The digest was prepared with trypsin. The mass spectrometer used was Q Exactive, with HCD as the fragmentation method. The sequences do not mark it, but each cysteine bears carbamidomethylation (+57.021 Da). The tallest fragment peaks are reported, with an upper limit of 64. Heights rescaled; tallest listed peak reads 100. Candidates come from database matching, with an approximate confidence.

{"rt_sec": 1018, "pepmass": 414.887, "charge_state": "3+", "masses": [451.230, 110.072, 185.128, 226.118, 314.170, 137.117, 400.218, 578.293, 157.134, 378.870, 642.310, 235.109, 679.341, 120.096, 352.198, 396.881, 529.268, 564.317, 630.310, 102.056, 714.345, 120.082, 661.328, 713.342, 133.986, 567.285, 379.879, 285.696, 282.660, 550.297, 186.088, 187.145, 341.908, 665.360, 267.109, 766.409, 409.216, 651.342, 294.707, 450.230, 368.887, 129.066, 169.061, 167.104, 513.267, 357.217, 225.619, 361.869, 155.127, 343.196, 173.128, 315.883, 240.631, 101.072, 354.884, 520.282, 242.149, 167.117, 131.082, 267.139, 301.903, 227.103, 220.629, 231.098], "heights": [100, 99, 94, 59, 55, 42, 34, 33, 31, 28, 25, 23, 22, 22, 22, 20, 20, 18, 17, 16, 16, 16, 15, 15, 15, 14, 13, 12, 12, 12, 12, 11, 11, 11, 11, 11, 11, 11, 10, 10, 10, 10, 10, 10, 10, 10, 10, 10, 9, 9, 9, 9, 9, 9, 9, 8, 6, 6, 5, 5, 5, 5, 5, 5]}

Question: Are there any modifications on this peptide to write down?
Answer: Yes: a heavy SILAC label on R3 and a heavy SILAC label on R10.

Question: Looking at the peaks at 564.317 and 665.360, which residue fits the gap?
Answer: It works out to 101.043, which fits threonine (T) (residue mass 101.048).

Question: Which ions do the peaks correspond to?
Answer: [(101.072, "imm Q"), (102.056, "imm E"), (110.072, "imm H"), (167.117, "y1-H2O"), (169.061, "b2-NH3"), (185.128, "y1"), (186.088, "b2"), (226.118, "y3^2"), (227.103, "int(PE)"), (231.098, "int(ET)"), (267.109, "int(HE)"), (282.660, "y4^2"), (314.170, "y2"), (352.198, "b3"), (409.216, "p-NH3^3"), (451.230, "y3"), (520.282, "y8-H2O^2"), (550.297, "a5"), (564.317, "y4"), (578.293, "b5"), (651.342, "a6"), (661.328, "b6-H2O"), (665.360, "y5"), (679.341, "b6")]

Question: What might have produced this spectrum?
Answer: GQR(+10.01)PETLHER(+10.01)
Conf.: confident

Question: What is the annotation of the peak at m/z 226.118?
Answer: Peak m/z 226.118 -> y3^2: the last 3 residues (HER), charge 2+.

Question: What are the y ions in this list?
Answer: y1, y2, y3, y4 and y5.